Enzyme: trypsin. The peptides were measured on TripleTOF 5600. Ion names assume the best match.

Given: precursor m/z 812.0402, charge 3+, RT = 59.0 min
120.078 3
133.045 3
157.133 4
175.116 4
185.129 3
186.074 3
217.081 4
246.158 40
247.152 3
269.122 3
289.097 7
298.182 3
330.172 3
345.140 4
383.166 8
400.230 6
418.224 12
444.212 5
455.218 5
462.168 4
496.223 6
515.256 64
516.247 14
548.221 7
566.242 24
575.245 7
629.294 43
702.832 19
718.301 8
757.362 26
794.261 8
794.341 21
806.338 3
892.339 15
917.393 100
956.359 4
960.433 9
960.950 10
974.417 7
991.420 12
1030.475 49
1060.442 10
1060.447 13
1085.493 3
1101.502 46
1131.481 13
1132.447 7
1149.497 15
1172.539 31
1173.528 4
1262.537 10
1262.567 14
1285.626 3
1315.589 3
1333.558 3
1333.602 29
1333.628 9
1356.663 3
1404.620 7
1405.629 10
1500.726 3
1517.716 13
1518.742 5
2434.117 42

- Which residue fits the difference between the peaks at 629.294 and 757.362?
  Observed difference: 128.068. Matching residue: glutamine (Q). Residue mass: 128.059.

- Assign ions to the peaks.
  175.116	y1
246.158	y2
515.256	y5
629.294	y6
757.362	y7
917.393	y8
1030.475	y9
1101.502	y10
1172.539	y11
1285.626	y12
1356.663	y13
548.221	b5
892.339	b8
991.420	b9
1149.497	b11
1262.567	b12
1333.602	b13
1404.620	b14
1517.716	b15
269.122	b3-H2O
383.166	b4-H2O
1060.442	b10-H2O
1131.481	b11-H2O
1132.447	b11-NH3
1315.589	b13-H2O
1500.726	b15-NH3
2434.117	p
157.133	AL-CO internal
185.129	AL internal
217.081	TD internal
289.097	C[+57.0215]Q internal
345.140	TDQ internal
1405.629	b14 13C

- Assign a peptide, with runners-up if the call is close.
  NATNM[+15.9949]TDQVSALAALC[+57.0215]QNPGDAR
Confidence in the match: 99%

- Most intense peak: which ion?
  m/z 917.393, ion y8, the last 8 residues (CQNPGDAR), charge 1+.

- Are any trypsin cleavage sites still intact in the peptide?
  There are none.

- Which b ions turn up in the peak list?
  b5, b8, b9, b11, b12, b13, b14 and b15.